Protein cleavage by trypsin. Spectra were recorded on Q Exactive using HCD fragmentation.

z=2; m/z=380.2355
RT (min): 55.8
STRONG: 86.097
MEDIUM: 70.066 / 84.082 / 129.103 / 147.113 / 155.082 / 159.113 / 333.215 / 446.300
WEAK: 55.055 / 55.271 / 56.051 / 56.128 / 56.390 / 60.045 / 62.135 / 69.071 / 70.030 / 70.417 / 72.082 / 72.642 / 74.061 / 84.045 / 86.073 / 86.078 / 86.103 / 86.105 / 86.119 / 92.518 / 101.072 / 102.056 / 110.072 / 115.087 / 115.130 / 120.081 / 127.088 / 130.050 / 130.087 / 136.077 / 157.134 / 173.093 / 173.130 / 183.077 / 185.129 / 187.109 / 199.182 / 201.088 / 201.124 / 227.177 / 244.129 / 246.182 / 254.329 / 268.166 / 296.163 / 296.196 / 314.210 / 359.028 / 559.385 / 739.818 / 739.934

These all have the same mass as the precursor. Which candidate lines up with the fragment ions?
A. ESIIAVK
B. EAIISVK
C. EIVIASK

Candidate B. Looking at matched b and y ions, we get 2 for A, 6 for B and 1 for C.

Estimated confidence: secure, 99%
Peak labels:
S immonium: 60.05
V immonium: 72.08
E-H2O immonium: 84.05
K-NH3 immonium: 84.08
L/I immonium: 86.10
a1: 102.06
y1-H2O: 129.10
y1-NH3: 130.09
y1: 147.11
int(AI-CO): 157.13
int(SV-CO): 159.11
a2: 173.09
int(IS-CO): 173.13
b2-H2O: 183.08
int(AI): 185.13
int(SV): 187.11
int(II-CO): 199.18
b2: 201.09
int(IS): 201.12
int(II): 227.18
y2: 246.18
b3-H2O: 296.16
int(IIS-H2O): 296.20
int(IIS): 314.21
y3: 333.22
y4: 446.30
y5: 559.39